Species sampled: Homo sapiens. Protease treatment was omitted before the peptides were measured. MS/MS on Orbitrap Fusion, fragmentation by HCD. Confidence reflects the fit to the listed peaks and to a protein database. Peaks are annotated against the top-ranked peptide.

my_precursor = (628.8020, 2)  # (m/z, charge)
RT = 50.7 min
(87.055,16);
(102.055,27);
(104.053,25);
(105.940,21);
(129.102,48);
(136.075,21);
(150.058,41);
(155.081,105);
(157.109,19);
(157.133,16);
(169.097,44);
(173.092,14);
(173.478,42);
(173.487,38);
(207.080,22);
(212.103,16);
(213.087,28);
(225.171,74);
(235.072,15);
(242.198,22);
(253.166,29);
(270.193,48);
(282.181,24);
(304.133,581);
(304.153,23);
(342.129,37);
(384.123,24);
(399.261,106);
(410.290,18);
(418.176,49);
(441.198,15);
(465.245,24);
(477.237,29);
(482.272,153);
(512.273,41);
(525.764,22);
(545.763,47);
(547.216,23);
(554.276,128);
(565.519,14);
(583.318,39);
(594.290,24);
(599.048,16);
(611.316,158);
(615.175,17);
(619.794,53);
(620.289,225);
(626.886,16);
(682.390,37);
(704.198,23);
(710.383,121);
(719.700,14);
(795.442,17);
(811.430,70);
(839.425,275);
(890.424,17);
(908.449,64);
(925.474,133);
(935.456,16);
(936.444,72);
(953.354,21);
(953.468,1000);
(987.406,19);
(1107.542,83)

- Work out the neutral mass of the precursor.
  1255.589 Da, where the mass equals 2 times (m/z − 1.00728).

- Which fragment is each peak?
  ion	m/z
y1 +M	150.06
y2 +G	207.08
y3 +P	304.13
y4 +N	418.18
y5 +E	547.22
y9	987.41
b2 +RL	270.19
b4 +PD	482.27
b5 +E	611.32
b6 +V	710.38
b7 +E	839.43
b8 +N	953.47
b8²⁺	477.24
b9²⁺ +P	525.76
b10 +G	1107.54
b10²⁺	554.28
b2-NH3	253.17
b4-NH3	465.25
b5-NH3	594.29
b8-H2O	935.46
b8-NH3	936.44
b10-NH3²⁺	545.76
a2	242.20
a5	583.32
a6	682.39
a7	811.43
a8	925.47
prec-H2O²⁺	619.79
prec-NH3²⁺	620.29
internal PG	155.08
internal NP	212.10
internal PD	213.09
internal PDE	342.13
internal PDEV	441.20
immonium N	87.06
immonium E	102.06
immonium M	104.05

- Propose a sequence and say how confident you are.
  RLPDEVENPGM
ID confidence: confident
Other candidates: none